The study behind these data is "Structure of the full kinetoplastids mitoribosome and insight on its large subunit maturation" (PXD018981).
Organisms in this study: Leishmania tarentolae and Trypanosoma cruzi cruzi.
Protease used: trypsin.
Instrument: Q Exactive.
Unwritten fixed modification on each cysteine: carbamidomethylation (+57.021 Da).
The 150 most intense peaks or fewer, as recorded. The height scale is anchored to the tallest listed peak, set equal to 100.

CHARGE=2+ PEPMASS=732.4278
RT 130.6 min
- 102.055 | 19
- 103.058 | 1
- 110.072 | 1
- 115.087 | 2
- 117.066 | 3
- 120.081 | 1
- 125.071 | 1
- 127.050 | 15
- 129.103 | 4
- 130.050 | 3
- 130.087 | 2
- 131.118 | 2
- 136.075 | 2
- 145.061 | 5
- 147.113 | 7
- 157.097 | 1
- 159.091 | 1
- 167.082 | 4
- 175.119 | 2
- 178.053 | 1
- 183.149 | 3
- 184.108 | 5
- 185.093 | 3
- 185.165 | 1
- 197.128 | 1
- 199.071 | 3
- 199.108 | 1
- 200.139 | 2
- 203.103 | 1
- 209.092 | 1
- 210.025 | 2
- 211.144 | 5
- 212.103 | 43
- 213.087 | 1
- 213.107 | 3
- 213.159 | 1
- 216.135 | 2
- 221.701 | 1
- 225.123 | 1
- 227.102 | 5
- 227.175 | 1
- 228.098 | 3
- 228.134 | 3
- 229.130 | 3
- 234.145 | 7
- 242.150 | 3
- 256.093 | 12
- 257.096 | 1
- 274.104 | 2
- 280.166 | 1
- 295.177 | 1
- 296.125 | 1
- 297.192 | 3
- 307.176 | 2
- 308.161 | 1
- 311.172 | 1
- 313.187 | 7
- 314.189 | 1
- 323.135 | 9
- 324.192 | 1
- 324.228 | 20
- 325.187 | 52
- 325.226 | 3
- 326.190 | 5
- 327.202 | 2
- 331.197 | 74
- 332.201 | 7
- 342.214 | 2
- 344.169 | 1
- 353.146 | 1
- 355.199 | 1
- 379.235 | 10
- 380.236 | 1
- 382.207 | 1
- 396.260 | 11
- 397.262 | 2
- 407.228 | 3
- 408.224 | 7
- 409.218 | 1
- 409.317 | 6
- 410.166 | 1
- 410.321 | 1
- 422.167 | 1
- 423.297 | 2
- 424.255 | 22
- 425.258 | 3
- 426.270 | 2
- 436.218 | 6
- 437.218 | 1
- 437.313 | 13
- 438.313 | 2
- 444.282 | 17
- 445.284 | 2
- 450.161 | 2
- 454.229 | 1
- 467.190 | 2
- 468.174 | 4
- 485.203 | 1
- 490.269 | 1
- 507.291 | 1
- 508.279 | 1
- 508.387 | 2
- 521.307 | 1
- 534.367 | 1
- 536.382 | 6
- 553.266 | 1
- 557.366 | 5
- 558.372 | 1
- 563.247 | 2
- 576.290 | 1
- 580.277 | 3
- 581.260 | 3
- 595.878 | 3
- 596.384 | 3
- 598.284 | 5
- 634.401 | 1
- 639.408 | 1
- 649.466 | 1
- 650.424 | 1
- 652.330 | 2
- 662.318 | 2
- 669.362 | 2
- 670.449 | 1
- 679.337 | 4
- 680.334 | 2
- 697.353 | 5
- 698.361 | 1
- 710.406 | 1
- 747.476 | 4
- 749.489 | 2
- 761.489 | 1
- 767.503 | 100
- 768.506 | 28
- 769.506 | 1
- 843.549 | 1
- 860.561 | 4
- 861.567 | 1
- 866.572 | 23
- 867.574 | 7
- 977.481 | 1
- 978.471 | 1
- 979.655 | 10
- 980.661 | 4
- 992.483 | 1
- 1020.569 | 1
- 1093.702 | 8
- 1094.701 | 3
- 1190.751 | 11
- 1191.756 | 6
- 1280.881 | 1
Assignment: GSEPNLVPLLLPSK
Assignment confidence: high, 99%
PTMs: none
Elemental formula: C67H114N16O20
Theoretical neutral mass: 1462.8395 Da
Precursor error: +1.0 ppm
Explained intensity: 81%
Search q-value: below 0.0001
Neutral mass: 1462.841 Da
Order taken from the database: G1-S2
Assigned peaks:
* 102.055 = imm. E
* 103.058 = imm. E 13C
* 117.066 = a2
* 127.050 = b2-H2O
* 129.103 = y1-H2O
* 130.087 = y1-NH3
* 145.061 = b2
* 147.113 = y1
* 157.097 = internal PS-CO
* 167.082 = internal PS-H2O
* 183.149 = internal PL-CO
* 184.108 = internal PN-CO
* 185.093 = internal PS
* 185.165 = internal LV-CO
* 197.128 = internal VP
* 199.108 = internal EP-CO
* 200.139 = internal NL-CO
* 209.092 = internal EP-H2O
* 211.144 = internal PL
* 212.103 = internal PN
* 213.107 = internal PN 13C
* 213.159 = internal LV
* 216.135 = y2-H2O
* 227.102 = internal EP
* 227.175 = internal LL
* 228.134 = internal NL
* 234.145 = y2
* 256.093 = b3-H2O
* 257.096 = b3-H2O 13C
* 274.104 = b3
* 313.187 = y3-H2O
* 314.189 = y3-H2O 13C
* 324.228 = internal PLL
* 325.187 = internal PNL
* 326.190 = internal PNL 13C
* 327.202 = internal NLV
* 331.197 = y3
* 332.201 = y3 13C
* 353.146 = b4-H2O
* 423.297 = internal LVPL
* 424.255 = internal PNLV
* 425.258 = internal PNLV 13C
* 426.270 = y4-H2O
* 437.313 = internal PLLL
* 438.313 = internal PLLL 13C
* 444.282 = y4
* 445.284 = y4 13C
* 454.229 = internal EPNL
* 467.190 = b5-H2O
* 468.174 = b5-NH3
* 485.203 = b5
* 521.307 = internal PNLVP
* 534.367 = internal PLLLP
* 557.366 = y5
* 558.372 = y5 13C
* 580.277 = b6-H2O
* 581.260 = b6-NH3
* 595.878 = y11²⁺
* 596.384 = y11²⁺ 13C
* 598.284 = b6
* 670.449 = y6
* 679.337 = b7-H2O
* 680.334 = b7-H2O 13C
* 697.353 = b7
* 698.361 = b7 13C
* 749.489 = y7-H2O
* 767.503 = y7
* 768.506 = y7 13C
* 769.506 = y7 13C2
* 866.572 = y8
* 867.574 = y8 13C
* 979.655 = y9
* 980.661 = y9 13C
* 1020.569 = b10
* 1093.702 = y10
* 1094.701 = y10 13C
* 1190.751 = y11
* 1191.756 = y11 13C